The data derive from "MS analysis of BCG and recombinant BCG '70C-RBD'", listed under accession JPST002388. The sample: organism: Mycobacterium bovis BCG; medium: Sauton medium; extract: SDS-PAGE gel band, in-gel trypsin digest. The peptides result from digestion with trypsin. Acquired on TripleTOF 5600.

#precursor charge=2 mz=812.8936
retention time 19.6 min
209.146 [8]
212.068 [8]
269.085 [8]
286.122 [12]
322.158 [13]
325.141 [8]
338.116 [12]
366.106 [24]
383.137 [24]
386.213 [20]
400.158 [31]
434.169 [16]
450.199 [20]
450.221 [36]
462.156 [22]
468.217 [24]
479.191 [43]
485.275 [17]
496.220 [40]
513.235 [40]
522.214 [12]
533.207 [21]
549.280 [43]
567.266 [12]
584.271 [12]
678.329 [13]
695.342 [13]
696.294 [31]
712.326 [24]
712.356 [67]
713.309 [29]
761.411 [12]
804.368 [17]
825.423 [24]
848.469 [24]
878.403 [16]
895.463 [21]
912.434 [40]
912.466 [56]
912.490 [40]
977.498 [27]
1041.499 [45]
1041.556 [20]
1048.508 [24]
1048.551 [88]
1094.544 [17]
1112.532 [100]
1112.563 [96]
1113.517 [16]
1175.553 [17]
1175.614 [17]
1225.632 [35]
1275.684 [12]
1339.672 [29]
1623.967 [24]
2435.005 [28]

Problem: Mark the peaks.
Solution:
y2 +M(+15.99)R	322.158
y3 +Q	450.221
y4 +V	549.280
y5 +Y	712.356
y6 +I	825.423
y7 +S	912.466
y8 +E	1041.499
y9 +A	1112.532
y10 +I	1225.632
y11 +N	1339.672
b4	400.158
b5 +I	513.235
b6 +A	584.271
b7 +E	713.309
b11	1175.553
y3-CH4SO	386.213
y8-CH4SO	977.498
y9-H2O	1094.544
b3-NH3	269.085
b4-NH3	383.137
b5-NH3	496.220
b7-NH3	696.294
parent-NH3^2	804.368

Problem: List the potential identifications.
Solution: GNNNIAESIYVQM(+15.99)R
Confidence: 0.99

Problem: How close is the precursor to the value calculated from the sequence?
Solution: The mass error is +3.2 ppm, as the calculated m/z is 812.8910.